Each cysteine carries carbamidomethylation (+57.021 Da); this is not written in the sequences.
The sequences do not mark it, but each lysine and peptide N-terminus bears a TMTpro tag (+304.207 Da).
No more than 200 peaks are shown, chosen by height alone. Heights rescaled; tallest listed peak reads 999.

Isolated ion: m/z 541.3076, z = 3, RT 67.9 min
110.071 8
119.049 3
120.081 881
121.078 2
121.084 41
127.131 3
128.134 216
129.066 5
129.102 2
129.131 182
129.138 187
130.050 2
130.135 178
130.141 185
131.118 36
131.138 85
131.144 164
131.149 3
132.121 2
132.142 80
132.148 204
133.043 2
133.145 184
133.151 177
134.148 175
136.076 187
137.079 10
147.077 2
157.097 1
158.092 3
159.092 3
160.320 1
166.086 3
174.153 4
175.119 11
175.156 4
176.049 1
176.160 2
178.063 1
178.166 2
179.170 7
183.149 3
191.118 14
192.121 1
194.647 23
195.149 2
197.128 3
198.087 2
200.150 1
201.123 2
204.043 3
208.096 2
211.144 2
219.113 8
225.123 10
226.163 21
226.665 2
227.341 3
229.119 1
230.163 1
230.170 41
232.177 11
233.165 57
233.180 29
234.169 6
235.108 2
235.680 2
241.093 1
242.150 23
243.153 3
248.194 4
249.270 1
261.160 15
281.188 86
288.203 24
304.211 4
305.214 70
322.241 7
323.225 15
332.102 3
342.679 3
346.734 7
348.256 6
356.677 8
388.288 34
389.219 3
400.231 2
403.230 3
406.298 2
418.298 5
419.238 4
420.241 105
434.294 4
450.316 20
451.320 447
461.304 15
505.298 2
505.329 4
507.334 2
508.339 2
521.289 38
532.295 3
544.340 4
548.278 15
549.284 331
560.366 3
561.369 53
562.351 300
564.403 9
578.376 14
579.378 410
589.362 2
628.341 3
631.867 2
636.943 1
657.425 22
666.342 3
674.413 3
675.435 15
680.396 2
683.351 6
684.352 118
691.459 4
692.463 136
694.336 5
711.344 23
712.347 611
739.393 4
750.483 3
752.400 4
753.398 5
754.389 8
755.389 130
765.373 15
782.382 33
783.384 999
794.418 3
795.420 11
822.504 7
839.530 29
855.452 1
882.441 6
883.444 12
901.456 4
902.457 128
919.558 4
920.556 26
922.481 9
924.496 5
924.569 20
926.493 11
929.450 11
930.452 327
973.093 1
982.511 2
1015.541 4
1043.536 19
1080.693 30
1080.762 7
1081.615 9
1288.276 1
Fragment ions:
451.320: y1 +K
226.163: y1++
579.378: y2 +Q
692.463: y3 +L
346.734: y3++
839.530: y4 +F
420.241: b1 +D
549.284: b2 +E
712.347: b3 +Y
783.384: b4 +A
930.452: b5 +F
1043.536: b6 +L
434.294: y1-NH3
561.369: y2-H2O
562.351: y2-NH3
675.435: y3-NH3
822.504: y4-NH3
694.336: b3-H2O
765.373: b4-H2O
521.289: a2
684.352: a3
755.389: a4
902.457: a5
1015.541: a6
191.118: internal AF-CO
219.113: internal AF
233.165: internal FL-CO
235.108: internal YA
242.150: internal LQ
261.160: internal FL
389.219: internal FLQ
120.081: imm F
136.076: imm Y
305.214: whole tag
127.131: reporter
128.134: reporter
129.131: reporter
129.138: reporter
130.135: reporter
130.141: reporter
131.138: reporter
131.144: reporter
131.149: reporter
132.142: reporter
132.148: reporter
133.145: reporter
133.151: reporter
134.148: reporter
121.084: imm F isotope
137.079: imm Y isotope
192.121: internal AF-CO isotope
226.665: y1++ isotope
234.169: internal FL-CO isotope
243.153: internal LQ isotope
Top hit: DEYAFLQK
Estimated confidence: 99%
Other possibilities: none
PTMs: only the fixed ones | Calculated mass: 1620.9009 Da | Precursor mass error: +0.1 ppm | Cleavages seen: 7 of 7 | Protein: Dynamin-1-like protein (Dnm1l, O35303) | Location: 277-284 | Protein's organism: Rattus norvegicus | Order not fixed by the main ion series: none

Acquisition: Species sampled: Rattus norvegicus. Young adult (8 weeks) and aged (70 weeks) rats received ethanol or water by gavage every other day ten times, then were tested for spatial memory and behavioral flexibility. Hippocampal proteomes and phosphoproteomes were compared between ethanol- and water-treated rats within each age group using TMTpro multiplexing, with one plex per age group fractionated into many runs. Sample conditions: material: hippocampus; time: aged (70 weeks old at start); tmt mix: ethanol gavage and water gavage rats; fraction: 2. Digestion: trypsin. MS used: Q Exactive HF.